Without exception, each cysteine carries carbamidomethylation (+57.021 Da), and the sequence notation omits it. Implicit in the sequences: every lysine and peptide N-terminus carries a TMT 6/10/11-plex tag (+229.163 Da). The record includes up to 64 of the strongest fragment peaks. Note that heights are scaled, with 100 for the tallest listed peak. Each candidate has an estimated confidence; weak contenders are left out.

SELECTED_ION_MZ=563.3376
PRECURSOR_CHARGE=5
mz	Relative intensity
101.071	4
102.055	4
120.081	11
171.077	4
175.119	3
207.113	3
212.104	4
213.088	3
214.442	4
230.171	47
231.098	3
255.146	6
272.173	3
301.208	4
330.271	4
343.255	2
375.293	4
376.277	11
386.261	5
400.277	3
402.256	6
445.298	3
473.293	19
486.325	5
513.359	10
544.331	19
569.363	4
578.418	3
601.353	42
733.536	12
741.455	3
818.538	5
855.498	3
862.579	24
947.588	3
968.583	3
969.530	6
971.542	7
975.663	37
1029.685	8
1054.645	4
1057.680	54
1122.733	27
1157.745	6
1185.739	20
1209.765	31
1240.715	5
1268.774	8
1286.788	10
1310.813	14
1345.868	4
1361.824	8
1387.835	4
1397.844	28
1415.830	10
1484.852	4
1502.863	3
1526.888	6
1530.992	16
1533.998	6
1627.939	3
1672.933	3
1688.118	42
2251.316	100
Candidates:
1. ATAAGVKQTESTSFLEKK, confident
PTMs: only the fixed ones
Monoisotopic mass: 2811.6517 Da
Error: -0.0 ppm
Explained intensity: 77%
Bond coverage: 16 of 17
Organism: Homo sapiens
Precursor neutral mass: 2811.652 Da
Order taken from the database: V6-K7
Identified fragments: imm Q = 101.071, imm E = 102.055, imm F = 120.081, int TE-H2O = 213.088, intact tag = 230.171, int TE = 231.098, b1 = 301.208, y1 = 376.277, b2 = 402.256, a3 = 445.298, b3 = 473.293, int KQ = 486.325, b4 = 544.331, b5 = 601.353, y2 = 733.536, y3 = 862.579, y4 = 975.663, a7 = 1029.685, b7 = 1057.680, y5 = 1122.733, a8 = 1157.745, b8 = 1185.739, y6 = 1209.765, b9-H2O = 1268.774, b9 = 1286.788, y7 = 1310.813, a10 = 1387.835, y8 = 1397.844, b10 = 1415.830, b11-H2O = 1484.852, b11 = 1502.863, y9 = 1526.888, y10 = 1627.939, b13-H2O = 1672.933, y14-H2O = 2251.316

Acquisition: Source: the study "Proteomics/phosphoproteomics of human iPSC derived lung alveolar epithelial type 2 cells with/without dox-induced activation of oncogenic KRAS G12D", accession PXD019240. The sample is from Homo sapiens. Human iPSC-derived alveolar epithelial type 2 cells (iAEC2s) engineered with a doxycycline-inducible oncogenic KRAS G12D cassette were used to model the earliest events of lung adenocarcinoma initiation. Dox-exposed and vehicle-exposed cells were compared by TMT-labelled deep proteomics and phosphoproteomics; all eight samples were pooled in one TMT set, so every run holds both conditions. The protease used was trypsin. The measurements were made on Q Exactive HF-X. The peak lists were processed by MaxQuant, which moves fragments of known charge to their 1+ m/z.